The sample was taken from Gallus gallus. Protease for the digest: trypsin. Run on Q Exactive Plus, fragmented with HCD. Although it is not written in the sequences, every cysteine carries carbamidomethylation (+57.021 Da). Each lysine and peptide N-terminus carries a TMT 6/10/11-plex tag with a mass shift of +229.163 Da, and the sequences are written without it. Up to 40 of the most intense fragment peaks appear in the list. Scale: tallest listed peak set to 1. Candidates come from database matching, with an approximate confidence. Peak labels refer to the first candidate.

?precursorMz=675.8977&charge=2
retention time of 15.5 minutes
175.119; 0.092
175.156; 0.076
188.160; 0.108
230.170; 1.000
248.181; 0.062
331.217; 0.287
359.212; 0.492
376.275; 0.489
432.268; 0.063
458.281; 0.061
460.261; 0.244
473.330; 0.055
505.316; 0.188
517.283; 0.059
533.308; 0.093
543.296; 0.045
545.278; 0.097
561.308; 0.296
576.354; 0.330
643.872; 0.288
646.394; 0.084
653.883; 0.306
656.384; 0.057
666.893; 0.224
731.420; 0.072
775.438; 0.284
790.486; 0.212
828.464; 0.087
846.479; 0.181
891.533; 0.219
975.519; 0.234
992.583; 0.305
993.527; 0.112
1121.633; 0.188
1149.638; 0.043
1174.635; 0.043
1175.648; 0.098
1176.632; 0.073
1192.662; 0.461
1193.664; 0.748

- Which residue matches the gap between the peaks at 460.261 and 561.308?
  The gap amounts to 101.047; the matching residue is threonine (T) at residue mass 101.048.

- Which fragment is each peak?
  intact tag (230.17) | b1+ (359.21) | y1+ (376.28) | y3+ (576.35) | y7+ (992.58) | b3+ (561.31) | a1+ (331.22) | b5+ (775.44) | b2+ (460.26) | b7+ (975.52) | parent-H2O++ (666.89) | y6+ (891.53) | y5+ (790.49) | y2+ (505.32) | b6+ (846.48) | a3+ (533.31) | b6-H2O+ (828.46) | a2+ (432.27) | b4-H2O+ (656.38) | b3-H2O+ (543.30)

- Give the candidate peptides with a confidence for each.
  ETTLTAEK 0.99

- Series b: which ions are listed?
  b1, b2, b3, b5, b6 and b7.

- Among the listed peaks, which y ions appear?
  y1, y2, y3, y5, y6 and y7.

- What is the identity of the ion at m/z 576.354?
  The peak at m/z 576.354 belongs to y3+, i.e. the last 3 residues (AEK), charge 1+.

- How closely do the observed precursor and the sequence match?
  Since the calculated m/z is 675.8977, the error works out to 0.0 ppm.